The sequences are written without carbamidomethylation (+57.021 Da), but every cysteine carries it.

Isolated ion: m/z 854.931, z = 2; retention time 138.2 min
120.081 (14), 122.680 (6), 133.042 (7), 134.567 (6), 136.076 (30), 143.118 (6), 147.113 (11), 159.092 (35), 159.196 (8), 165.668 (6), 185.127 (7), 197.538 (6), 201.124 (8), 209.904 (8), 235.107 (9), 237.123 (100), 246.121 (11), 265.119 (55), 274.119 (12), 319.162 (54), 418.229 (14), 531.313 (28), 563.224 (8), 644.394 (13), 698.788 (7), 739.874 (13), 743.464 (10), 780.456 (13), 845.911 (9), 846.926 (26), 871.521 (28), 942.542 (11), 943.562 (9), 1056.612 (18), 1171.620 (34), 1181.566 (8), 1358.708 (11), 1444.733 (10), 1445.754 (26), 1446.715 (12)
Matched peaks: 136.076 = immonium Y, 147.113 = y1, 159.092 = immonium W, 237.123 = a2, 246.121 = int(SW-CO), 265.119 = b2, 274.119 = int(SW), 319.162 = y3, 418.229 = y4, 531.313 = y5, 644.394 = y6, 743.464 = y7, 845.911 = precursor-H2O++, 871.521 = y8, 1056.612 = y10, 1171.620 = y11, 1444.733 = y13
Peptide call: TYSWDNAQVLLVGN(+0.98)K - toss-up; or TYSWDNAQVILVGN(+0.98)K - toss-up
I/L variants: identical fragment masses.
Precursor neutral mass: 1707.847 Da

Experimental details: Sampled organism(s): Homo sapiens. Protease used: trypsin. These are HCD spectra.